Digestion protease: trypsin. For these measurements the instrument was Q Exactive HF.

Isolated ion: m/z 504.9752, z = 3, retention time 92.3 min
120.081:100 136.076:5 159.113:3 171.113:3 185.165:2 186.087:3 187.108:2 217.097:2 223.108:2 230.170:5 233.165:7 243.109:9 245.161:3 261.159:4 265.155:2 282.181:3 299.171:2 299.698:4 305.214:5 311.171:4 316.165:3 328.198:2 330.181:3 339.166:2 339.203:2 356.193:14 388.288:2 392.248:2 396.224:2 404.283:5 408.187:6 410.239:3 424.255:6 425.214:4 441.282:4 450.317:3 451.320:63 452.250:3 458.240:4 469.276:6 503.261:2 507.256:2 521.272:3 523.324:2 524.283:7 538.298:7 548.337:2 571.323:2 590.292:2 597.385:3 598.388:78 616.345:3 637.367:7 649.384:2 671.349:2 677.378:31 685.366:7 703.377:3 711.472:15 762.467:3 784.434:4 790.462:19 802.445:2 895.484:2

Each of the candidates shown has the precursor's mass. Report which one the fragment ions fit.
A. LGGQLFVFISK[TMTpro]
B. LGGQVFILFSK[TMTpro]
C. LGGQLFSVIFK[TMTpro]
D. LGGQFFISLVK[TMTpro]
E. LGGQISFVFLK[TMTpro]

C, i.e. LGGQLFSVIFK[TMTpro]. How many b and y ions does each candidate match? 5 for A, 3 for B, 10 for C, 4 for D and 7 for E.

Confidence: 99%
Peaks accounted for: 120.08 is imm. F; 598.39 is y(2); 451.32 is y(1); 711.47 is y(3); 356.19 is b(4); 243.11 is GGQ internal; 233.17 is LF-CO internal; 685.37 is b(7)-H2O; 469.28 is b(5); 305.21 is intact tag; 784.43 is b(8)-H2O; 299.70 is y(2)++; 441.28 is a(5); 261.16 is LF internal; 703.38 is b(7); 171.11 is b(2); 186.09 is GQ internal; 452.25 is b(5)-NH3; 159.11 is SV-CO internal; 616.35 is b(6); 328.20 is a(4); 802.45 is b(8); 299.17 is GQL internal; 339.17 is b(4)-NH3; 187.11 is SV internal